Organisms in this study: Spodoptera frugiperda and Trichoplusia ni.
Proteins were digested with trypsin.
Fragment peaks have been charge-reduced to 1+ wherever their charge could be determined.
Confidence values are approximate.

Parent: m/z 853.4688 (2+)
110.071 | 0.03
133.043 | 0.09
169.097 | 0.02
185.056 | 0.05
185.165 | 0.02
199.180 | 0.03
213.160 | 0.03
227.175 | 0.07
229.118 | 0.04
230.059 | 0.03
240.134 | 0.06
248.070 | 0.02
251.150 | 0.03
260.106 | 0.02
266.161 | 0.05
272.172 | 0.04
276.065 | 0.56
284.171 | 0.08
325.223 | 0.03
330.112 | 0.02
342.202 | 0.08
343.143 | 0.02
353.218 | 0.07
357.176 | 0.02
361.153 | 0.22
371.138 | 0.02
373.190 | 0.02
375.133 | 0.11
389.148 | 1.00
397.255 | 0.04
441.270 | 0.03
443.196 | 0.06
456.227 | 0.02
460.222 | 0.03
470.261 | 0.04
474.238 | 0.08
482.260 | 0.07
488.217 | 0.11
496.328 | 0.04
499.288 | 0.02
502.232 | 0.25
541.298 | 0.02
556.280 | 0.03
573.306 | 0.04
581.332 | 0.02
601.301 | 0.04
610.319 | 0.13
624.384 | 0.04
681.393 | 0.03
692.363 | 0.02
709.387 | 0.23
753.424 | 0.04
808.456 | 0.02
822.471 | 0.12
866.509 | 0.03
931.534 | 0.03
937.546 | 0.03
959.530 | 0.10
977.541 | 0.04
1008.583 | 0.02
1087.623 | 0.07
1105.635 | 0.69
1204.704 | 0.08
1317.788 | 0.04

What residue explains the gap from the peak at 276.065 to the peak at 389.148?
Measured gap 113.083 versus residue mass 113.084: a match to leucine or isoleucine (L/I).

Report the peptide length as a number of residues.
Number of residues: 15.

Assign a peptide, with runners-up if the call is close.
- C(cam)DILVPAAIEQVIHK: 99%

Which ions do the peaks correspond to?
110.071 immonium H
133.043 a1
169.097 int. PA
185.165 int. LV-CO
199.180 int. IL-CO
213.160 int. LV
227.175 int. IL
229.118 int. DI
240.134 int. PAA
248.070 a2
251.150 int. IH
266.161 y2-H2O
276.065 b2
284.171 y2
342.202 int. DIL
353.218 int. PAAI
357.176 int. EQV
361.153 a3
371.138 b3-H2O
389.148 b3
397.255 y3
441.270 int. DILV
470.261 int. IEQV
474.238 a4
482.260 int. PAAIE
496.328 y4
502.232 b4
573.306 a5
601.301 b5
610.319 int. PAAIEQ
624.384 y5
753.424 y6
866.509 y7
937.546 y8
1008.583 y9
1087.623 y10-H2O
1105.635 y10
1204.704 y11
1317.788 y12

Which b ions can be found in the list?
b2, b3, b4 and b5.

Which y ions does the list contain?
y2, y3, y4, y5, y6, y7, y8, y9, y10, y11 and y12.

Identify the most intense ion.
That peak, m/z 389.148, is b3: the first 3 residues (CDI), charge 1+.